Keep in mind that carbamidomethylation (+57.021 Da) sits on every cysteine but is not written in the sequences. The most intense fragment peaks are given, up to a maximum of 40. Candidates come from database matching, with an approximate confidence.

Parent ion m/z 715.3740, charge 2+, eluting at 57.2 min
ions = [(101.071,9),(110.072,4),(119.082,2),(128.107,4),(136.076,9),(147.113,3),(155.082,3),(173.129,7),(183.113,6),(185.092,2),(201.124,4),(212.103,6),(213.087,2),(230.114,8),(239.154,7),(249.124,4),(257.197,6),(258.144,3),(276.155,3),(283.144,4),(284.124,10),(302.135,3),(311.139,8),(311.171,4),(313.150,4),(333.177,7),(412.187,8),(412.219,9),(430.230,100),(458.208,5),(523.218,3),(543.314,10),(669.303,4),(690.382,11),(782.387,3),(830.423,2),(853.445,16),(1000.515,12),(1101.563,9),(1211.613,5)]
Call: VTQTFYFIPGEK
Chance of being right: 0.99
Competing matches: none found
Modified residues: none
Theoretical neutral mass: 1428.7289 Da
Share of listed intensity explained: 86%
Cleavages seen: 10 of 11
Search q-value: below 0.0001
Measured neutral mass: 1428.733 Da
Peak assignments: imm Q = 101.071, imm Y = 136.076, y(1) = 147.113, internal PG = 155.082, a(2) = 173.129, b(2)-H2O = 183.113, b(2) = 201.124, internal TQ-H2O = 212.103, internal TQ = 230.114, internal TF = 249.124, y(2)-H2O = 258.144, y(2) = 276.155, internal FY-CO = 283.144, internal PGE = 284.124, internal FY = 311.139, b(3)-H2O = 311.171, y(3) = 333.177, internal TFY = 412.187, b(4)-H2O = 412.219, b(4) = 430.230, internal FYF = 458.208, y(5) = 543.314, y(6) = 690.382, y(7) = 853.445, b(8) = 1000.515, y(9) = 1101.563, y(10)-H2O = 1211.613

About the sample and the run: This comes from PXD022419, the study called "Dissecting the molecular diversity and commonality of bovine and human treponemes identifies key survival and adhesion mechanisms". Conditions of this sample: organism: Treponema phagedenis; material: cell pellet. The digest was prepared with trypsin. Instrument = Q Exactive.